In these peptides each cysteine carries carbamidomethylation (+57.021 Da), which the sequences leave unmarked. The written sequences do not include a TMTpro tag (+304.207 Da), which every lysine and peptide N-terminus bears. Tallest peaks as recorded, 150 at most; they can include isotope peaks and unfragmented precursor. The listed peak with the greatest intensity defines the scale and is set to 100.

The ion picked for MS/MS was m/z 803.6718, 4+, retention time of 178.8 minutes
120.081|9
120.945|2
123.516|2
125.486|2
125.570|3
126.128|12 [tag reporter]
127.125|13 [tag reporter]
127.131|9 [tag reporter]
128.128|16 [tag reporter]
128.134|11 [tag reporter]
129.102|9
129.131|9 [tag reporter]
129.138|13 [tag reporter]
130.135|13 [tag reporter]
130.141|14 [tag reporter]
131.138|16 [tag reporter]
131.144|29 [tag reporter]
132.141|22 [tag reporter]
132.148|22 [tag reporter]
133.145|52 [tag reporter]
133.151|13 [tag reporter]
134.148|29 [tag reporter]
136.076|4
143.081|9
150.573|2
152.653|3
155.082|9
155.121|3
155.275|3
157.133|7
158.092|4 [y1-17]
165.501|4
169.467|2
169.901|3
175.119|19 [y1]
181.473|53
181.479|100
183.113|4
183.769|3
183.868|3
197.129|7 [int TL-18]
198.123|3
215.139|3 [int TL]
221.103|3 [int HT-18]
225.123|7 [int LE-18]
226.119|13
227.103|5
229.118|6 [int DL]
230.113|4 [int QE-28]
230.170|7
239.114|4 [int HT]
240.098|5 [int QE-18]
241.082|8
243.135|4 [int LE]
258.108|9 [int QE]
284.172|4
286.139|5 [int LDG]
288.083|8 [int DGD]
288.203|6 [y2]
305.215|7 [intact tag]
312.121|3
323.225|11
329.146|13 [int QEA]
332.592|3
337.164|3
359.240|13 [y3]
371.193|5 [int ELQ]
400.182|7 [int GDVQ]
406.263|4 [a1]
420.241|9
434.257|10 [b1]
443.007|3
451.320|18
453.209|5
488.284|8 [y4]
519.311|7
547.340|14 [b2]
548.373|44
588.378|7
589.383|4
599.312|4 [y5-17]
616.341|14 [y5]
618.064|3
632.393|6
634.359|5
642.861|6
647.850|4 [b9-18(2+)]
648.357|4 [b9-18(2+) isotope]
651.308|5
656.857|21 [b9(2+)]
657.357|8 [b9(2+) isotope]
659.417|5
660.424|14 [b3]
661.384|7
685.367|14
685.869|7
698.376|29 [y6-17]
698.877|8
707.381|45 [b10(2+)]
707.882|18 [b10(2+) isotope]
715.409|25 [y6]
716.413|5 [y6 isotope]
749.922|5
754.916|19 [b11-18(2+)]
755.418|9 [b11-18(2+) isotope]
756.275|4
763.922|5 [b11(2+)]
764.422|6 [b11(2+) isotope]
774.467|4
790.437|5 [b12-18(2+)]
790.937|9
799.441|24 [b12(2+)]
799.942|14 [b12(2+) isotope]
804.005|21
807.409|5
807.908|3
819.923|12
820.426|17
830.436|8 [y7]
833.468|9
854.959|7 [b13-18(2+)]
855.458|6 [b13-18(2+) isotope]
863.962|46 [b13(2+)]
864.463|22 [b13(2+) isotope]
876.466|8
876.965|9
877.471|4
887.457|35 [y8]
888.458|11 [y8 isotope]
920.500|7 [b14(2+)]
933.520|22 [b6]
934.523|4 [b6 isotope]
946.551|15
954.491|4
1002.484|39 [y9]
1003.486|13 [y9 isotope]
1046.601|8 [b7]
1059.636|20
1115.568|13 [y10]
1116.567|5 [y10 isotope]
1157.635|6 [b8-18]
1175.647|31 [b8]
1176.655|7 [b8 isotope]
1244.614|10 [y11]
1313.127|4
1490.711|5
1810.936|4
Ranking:
* ELISADLEHTLAELQELDGDVQEALR - confident, 99%
Modifications: only the fixed ones | Chemical formula: C132[13C]7H228N34[15N]2O50 | Precursor error: +0.0 ppm | Explained intensity: 62% | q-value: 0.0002 | Measured neutral mass: 3210.658 Da | Order taken from the database: S4-D6

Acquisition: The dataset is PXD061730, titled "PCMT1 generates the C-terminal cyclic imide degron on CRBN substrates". Species listed for the study: Homo sapiens and Mus musculus. Sample conditions: run type: fraction series; material: hippocampus; tmt channels: wild type and Crbn knockout mice (4 each); fraction: 4. Enzymatic digestion was performed using trypsin. Spectra were recorded on Orbitrap Eclipse using HCD fragmentation.